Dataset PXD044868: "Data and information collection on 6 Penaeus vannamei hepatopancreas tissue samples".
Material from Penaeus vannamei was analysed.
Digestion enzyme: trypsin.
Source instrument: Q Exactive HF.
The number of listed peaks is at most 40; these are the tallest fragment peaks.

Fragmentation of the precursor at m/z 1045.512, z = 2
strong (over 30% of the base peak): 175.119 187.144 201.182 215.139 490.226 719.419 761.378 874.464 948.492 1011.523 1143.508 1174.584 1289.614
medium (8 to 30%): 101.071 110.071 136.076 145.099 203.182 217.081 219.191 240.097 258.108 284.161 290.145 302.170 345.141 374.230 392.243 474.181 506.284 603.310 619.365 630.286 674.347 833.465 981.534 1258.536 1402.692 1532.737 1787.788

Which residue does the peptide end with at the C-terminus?
Aspartate (D)

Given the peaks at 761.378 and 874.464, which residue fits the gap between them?
A difference of 113.086 is observed; it matches leucine or isoleucine (L/I), residue mass 113.084.

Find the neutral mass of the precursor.
2089.009 Da. Working: subtract the proton mass 1.00728 from the m/z, then multiply by 2.

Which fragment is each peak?
| m/z | ion |
|---|---|
| 101.071 | immonium Q |
| 110.071 | immonium H |
| 136.076 | immonium Y |
| 187.144 | a2 |
| 215.139 | b2 |
| 217.081 | int. SE |
| 240.097 | int. EQ-H2O |
| 258.108 | int. EQ |
| 284.161 | b3-H2O |
| 290.145 | y2 |
| 302.170 | b3 |
| 345.141 | int. SEQ |
| 474.181 | int. SEQE |
| 490.226 | y4 |
| 603.310 | y5 |
| 674.347 | y6 |
| 761.378 | y7 |
| 874.464 | y8 |
| 1011.523 | y9 |
| 1174.584 | y10 |
| 1289.614 | y11 |
| 1402.692 | y12 |

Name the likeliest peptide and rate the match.
TLSEQEIDYHLSAIAERD
Estimated probability: 0.99